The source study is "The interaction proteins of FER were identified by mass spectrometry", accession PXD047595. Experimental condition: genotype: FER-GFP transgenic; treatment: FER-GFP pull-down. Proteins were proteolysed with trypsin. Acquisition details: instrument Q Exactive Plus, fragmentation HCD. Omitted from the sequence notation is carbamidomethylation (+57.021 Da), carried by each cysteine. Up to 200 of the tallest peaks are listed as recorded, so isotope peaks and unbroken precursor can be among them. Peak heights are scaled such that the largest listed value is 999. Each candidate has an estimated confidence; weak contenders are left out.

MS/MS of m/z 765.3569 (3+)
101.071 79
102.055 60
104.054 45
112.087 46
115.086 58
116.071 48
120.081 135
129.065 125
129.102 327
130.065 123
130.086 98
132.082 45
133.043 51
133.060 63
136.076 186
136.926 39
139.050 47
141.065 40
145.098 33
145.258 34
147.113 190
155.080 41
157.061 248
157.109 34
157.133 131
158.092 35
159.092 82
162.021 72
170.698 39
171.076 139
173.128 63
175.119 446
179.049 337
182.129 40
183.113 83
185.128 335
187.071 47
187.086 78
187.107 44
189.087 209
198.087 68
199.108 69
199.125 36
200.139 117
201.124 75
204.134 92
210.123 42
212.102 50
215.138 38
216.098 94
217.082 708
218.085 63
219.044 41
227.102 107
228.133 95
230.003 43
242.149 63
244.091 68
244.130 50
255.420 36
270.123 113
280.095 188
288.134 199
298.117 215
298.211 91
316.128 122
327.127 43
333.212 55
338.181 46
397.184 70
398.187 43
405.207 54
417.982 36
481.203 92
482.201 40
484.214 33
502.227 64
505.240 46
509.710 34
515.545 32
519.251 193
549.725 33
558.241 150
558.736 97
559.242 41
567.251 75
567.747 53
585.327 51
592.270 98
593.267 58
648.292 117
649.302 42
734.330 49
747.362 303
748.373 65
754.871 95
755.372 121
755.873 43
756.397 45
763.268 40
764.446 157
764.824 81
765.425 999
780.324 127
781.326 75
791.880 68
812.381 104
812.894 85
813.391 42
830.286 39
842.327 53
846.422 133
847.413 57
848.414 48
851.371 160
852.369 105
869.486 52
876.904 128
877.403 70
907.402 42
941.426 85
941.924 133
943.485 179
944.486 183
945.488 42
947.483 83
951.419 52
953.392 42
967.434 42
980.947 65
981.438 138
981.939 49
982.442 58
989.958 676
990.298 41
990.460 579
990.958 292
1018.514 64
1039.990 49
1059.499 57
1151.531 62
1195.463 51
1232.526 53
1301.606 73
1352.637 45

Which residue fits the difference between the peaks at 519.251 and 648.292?
Taking the difference yields 129.041, in agreement with glutamate (E), residue mass 129.043.

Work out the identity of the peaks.
y1: 175.119
y3: 405.207
y4: 519.251
y5: 648.292
y6: 747.362
y7: 846.422
y8: 947.483
y9: 1018.514
y12: 1352.637
y13 2+: 754.871
y14 2+: 812.381
y15 2+: 876.904
y16 2+: 941.426
y17 2+: 989.958
b2: 217.082
y1-H2O: 157.109
y1-NH3: 158.092
y4-NH3: 502.227
y17-H2O 2+: 980.947
y17-NH3 2+: 981.438
a2: 189.087
imm(E): 102.055
imm(R-NH3): 112.087
imm(Y): 136.076
b2 13C: 218.085
y13 2+ 13C: 755.372
y13 2+ 13C2: 755.873
y15 2+ 13C: 877.403
y16 2+ 13C: 941.924
y17-NH3 2+ 13C: 981.939
y17-NH3 2+ 13C2: 982.442
y17 2+ 13C: 990.460
y17 2+ 13C2: 990.958

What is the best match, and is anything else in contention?
1) TDVPEEDRYGNATVVENTER | 99%

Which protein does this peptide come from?
Aha1 domain-containing protein (MEC18.18, Q9LHL7), residues 323 to 342; it is shared, with other genes numbering 2.

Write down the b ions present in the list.
b2.

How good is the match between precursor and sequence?
+1.3 ppm, based on a calculated m/z of 765.3559.